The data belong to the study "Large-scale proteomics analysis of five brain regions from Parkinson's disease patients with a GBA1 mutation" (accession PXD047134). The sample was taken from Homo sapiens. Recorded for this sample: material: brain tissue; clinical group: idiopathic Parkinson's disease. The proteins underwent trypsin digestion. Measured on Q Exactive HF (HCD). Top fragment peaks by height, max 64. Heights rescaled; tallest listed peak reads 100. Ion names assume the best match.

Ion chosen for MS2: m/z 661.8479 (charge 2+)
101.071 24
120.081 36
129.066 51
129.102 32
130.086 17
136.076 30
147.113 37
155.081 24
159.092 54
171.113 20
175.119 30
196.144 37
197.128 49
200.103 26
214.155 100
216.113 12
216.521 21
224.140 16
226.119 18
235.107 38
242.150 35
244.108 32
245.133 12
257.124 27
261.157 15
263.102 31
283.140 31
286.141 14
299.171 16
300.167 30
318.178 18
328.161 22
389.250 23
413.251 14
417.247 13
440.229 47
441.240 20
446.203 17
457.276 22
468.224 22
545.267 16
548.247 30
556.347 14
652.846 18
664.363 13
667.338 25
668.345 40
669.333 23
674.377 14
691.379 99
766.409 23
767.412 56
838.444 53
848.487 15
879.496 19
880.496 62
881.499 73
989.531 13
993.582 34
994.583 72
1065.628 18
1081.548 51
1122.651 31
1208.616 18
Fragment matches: a2 at 214.16, y6 at 691.38, imm. W at 159.09, y7 at 838.44, y9 at 1081.55, y1 at 147.11, imm. F at 120.08, b2 at 242.15, y1-H2O at 129.10, internal PAN at 283.14, imm. Y at 136.08, a1 at 101.07, b4-NH3 at 468.22, precursor-H2O²⁺ at 652.85, y1-NH3 at 130.09, internal PANY at 446.20, b3 at 299.17, b2-H2O at 224.14
Candidate sequences:
1. QIGWFPANYVK 0.99
Mods: none | Molecular formula: C65H91N15O15 | Calculated monoisotopic mass: 1321.6819 Da | Share of listed intensity explained: 35% | Cleavages seen: 5 of 10 | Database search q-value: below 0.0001 | From protein: Intersectin-1 (ITSN1, Q15811) | Measured neutral mass: 1321.681 Da
Another precursor seems to contribute: GAAGALLVYDITR [z=2] - b2 at 129.07, y1 at 175.12, b3 at 200.10, b4 at 257.12, b5 at 328.16, y3 at 389.25, y5 at 667.34, y6 at 766.41, y7 at 879.50